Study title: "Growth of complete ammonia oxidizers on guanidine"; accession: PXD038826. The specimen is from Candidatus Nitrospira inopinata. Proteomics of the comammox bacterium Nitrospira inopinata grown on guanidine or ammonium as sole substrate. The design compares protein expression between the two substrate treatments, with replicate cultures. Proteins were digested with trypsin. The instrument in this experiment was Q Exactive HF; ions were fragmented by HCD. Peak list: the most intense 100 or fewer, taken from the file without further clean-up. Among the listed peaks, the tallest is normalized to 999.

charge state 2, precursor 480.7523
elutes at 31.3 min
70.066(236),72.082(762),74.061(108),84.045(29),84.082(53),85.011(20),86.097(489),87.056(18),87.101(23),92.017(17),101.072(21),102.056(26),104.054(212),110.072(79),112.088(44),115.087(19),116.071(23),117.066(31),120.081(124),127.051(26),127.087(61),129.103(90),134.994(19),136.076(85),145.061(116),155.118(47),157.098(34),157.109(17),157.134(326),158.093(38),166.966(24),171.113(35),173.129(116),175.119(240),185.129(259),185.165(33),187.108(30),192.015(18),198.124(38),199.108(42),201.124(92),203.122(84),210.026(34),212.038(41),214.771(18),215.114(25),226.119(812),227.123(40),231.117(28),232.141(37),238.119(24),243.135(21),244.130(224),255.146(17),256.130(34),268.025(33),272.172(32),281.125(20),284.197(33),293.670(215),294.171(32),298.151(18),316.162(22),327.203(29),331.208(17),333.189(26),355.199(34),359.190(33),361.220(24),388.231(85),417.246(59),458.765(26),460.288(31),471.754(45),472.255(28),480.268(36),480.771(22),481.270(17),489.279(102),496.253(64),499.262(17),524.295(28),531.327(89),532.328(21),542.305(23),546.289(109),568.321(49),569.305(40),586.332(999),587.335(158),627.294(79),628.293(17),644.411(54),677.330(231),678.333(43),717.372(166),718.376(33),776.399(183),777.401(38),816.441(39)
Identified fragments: 175.119 = y_1, 232.141 = y_2, 331.208 = y_3, 388.231 = y_4, 489.279 = y_5, 586.332 = y_6, 293.670 = y_6++, 717.372 = y_7, 359.190 = y_7++, 816.441 = y_8, 145.061 = b_1, 244.130 = b_2, 157.109 = y_1-H2O, 158.093 = y_1-NH3, 215.114 = y_2-NH3, 568.321 = y_6-H2O, 569.305 = y_6-NH3, 226.119 = b_2-H2O, 117.066 = a_1, 129.103 = int(GV-CO), 157.098 = int(GV), 171.113 = int(PT-CO), 199.108 = int(PT), 203.122 = int(VM-CO), 231.117 = int(VM), 238.119 = int(PTG-H2O), 256.130 = int(PTG), 355.199 = int(PTGV), 70.066 = imm P, 72.082 = imm V, 74.061 = imm T, 104.054 = imm M, 112.088 = imm R-NH3, 227.123 = b_2-H2O isotope, 294.171 = y_6++ isotope, 587.335 = y_6 isotope, 718.376 = y_7 isotope
ID: (carb)-TVMPTGVGR
Certainty: highly likely
Competing matches: n/a
PTMs: carbamylation on the N-terminus
Molecular formula: C39H69N13O13S
Monoisotopic mass: 959.4859 Da
Precursor error: +4.4 ppm
Intensity explained: 59%
From protein: Multicopper oxidase (NITINOP_1014, A0A0S4KPR2)
Location: 2163-2171